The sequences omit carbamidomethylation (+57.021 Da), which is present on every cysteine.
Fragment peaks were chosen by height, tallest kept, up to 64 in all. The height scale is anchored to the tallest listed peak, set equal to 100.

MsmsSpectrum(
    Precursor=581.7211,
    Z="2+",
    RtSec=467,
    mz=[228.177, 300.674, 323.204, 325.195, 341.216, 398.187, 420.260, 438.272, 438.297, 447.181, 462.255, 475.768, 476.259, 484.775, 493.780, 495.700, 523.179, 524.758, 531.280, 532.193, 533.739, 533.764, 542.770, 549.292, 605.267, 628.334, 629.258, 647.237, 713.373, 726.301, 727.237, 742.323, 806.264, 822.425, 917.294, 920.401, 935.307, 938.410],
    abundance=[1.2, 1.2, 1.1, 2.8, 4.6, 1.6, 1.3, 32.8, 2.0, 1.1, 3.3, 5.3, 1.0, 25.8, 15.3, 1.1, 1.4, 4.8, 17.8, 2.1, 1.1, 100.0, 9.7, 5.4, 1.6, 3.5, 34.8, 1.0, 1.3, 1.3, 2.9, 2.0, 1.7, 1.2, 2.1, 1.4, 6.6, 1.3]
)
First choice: VQECNY[Phospho]NR [high]
Modifications: phosphorylation on Y6
Elemental formula: C43H68N15O19PS
Error: +0.2 ppm
Backbone bonds with an ion: 3 of 7
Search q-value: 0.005
Protein match: Plakophilin-4 (PKP4, Q99569)
Protein positions: 489-496
Taxon: Homo sapiens
Fragment annotation: 523.179 [y7-H2O^2], 532.193 [y3], 806.264 [y5], 917.294 [y6-H2O], 935.307 [y6]

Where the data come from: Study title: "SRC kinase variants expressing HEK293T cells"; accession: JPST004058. The sample comes from Homo sapiens. Sample details: strain: HEK293T; material: cell lysate; extract: TiO2 phosphopeptide enrichment. Protein digestion was performed with trypsin.